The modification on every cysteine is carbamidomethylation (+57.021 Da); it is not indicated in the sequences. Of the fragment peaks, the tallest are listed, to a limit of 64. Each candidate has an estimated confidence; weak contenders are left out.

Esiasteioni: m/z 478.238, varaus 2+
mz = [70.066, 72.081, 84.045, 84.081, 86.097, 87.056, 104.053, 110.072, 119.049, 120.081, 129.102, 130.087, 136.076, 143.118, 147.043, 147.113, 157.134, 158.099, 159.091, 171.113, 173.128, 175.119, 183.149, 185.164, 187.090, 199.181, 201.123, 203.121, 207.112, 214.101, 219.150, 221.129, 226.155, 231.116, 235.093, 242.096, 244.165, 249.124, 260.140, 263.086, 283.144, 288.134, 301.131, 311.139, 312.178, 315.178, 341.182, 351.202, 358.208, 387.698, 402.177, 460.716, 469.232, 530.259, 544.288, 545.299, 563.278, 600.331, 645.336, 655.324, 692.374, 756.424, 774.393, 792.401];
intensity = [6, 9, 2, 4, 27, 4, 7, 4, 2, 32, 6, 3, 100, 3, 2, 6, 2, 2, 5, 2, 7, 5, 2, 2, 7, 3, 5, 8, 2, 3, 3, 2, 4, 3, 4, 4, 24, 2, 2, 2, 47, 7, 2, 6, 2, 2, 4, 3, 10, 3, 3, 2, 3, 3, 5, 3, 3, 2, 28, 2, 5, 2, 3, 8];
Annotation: 70.066 (immonium P) | 84.081 (immonium K-NH3) | 87.056 (immonium N) | 120.081 (immonium F) | 129.102 (y1-H2O+) | 130.087 (y1-NH3+) | 136.076 (immonium Y) | 147.113 (y1+) | 159.091 (immonium W) | 221.129 (internal-FT-CO) | 226.155 (y2-H2O+) | 244.165 (y2+) | 249.124 (internal-FT) | 260.140 (internal-TW-CO) | 283.144 (a2+) | 288.134 (internal-TW) | 301.131 (internal-WN) | 311.139 (b2+) | 341.182 (y3-NH3+) | 358.208 (y3+) | 387.698 (y6-H2O++) | 402.177 (internal-TWN) | 469.232 (prec-H2O++) | 544.288 (y4+) | 645.336 (y5+) | 774.393 (y6-H2O+) | 792.401 (y6+)
Peptide candidates: {"YFTWNPK": 0.99}
PTMs: none
Theoretical neutral mass: 954.4600 Da
Intensity explained: 69%
Measured neutral mass: 954.461 Da
Order taken from the database: none

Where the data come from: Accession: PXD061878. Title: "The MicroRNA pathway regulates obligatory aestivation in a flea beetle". The sample derives from Psylliodes chrysocephalus. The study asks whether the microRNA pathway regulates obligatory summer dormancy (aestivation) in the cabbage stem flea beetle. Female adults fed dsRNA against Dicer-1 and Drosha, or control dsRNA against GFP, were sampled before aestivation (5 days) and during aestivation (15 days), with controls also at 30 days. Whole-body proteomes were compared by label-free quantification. Recorded for this sample: material: whole body, adult females (pool of 4). Enzyme used for proteolysis: trypsin. Instrument and fragmentation method: Q Exactive, HCD.